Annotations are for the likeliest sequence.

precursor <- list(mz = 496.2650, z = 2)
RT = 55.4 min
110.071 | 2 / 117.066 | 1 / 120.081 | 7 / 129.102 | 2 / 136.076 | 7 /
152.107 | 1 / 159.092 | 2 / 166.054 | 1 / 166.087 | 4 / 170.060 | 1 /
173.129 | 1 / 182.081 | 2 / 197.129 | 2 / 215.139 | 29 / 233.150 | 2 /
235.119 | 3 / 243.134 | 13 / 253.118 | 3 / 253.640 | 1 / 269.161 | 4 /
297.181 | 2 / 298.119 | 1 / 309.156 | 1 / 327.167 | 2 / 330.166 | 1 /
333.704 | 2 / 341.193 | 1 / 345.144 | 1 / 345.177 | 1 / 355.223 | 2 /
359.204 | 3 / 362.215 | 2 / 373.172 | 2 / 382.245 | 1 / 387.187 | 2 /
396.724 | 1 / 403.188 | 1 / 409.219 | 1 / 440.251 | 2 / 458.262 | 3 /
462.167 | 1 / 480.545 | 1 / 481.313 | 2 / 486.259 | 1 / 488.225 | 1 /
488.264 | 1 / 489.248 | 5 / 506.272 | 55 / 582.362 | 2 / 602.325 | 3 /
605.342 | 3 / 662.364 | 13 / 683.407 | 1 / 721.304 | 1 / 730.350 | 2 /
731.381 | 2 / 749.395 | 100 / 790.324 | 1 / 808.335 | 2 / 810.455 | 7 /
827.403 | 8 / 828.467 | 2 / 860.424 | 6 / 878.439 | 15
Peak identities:
120.081 → F immonium
166.087 → y1
197.129 → VP internal
215.139 → a2
243.134 → b2
253.640 → y4 2+
330.166 → b3
341.193 → PSR internal
373.172 → ESGV internal
387.187 → b4
409.219 → y3
458.262 → a5
486.259 → b5
488.264 → y4-H2O
489.248 → y4-NH3
506.272 → y4
605.342 → y5
662.364 → y6
731.381 → y7-H2O
749.395 → y7
860.424 → y8-H2O
878.439 → y8
Ranking:
  LESGVPSRF [confident]
Modified residues: none
Formula: C44H70N12O14
Mass error: +2.0 ppm
Matched intensity: 75%
Measured neutral mass: 990.515 Da
Order taken from the database: S7-R8

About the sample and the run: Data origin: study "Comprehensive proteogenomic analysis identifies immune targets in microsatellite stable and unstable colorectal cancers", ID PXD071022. The material is from Homo sapiens. Sample details: material: primary tumor tissue (sigmoid colon); clinical group: colon adenocarcinoma; extract: HLA class I peptides (W6/32 immunoprecipitation). The workflow contained no protease digestion step. The instrument was Orbitrap Ascend.